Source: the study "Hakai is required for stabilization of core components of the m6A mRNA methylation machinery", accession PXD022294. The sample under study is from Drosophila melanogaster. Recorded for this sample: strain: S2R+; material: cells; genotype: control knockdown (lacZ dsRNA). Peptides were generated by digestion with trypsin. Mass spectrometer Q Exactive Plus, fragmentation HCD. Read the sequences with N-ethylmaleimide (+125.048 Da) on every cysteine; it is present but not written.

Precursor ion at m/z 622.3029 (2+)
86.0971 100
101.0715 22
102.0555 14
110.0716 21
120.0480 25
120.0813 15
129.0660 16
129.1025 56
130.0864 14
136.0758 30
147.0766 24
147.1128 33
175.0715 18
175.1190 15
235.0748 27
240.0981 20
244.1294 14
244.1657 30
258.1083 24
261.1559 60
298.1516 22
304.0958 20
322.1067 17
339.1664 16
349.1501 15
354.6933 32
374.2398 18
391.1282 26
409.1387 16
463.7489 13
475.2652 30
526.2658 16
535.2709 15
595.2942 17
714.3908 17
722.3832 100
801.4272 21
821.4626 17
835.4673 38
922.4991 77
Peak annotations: 147.1128 (y1 +K); 261.1559 (y2 +N); 374.2398 (y3 +I); 722.3832 (y6 +SNF); 835.4673 (y7 +I); 922.4991 (y8 +S); 535.2709 (y9(2+) +M(ox)); 175.0715 (b2 +SS); 322.1067 (b3 +M(ox)); 409.1387 (b4 +S); 129.1025 (y1-H2O); 130.0864 (y1-NH3); 244.1294 (y2-NH3); 526.2658 (y9-H2O(2+)); 258.1083 (b3-CH4SO); 304.0958 (b3-H2O); 391.1282 (b4-H2O); 147.0766 (a2); 235.0748 (int. SM(ox)); 349.1501 (int. SNF); 86.0971 (imm L/I); 120.0813 (imm F)
Peptide call: SSM(ox)SISNFINK [0.99]
PTMs: oxidation on M3 | Precursor error: -0.2 ppm | Intensity explained: 66% | From protein: Intermembrane lipid transfer protein Vps13 (Vps13, A1Z713) | Species: Drosophila melanogaster | Neutral mass: 1242.591 Da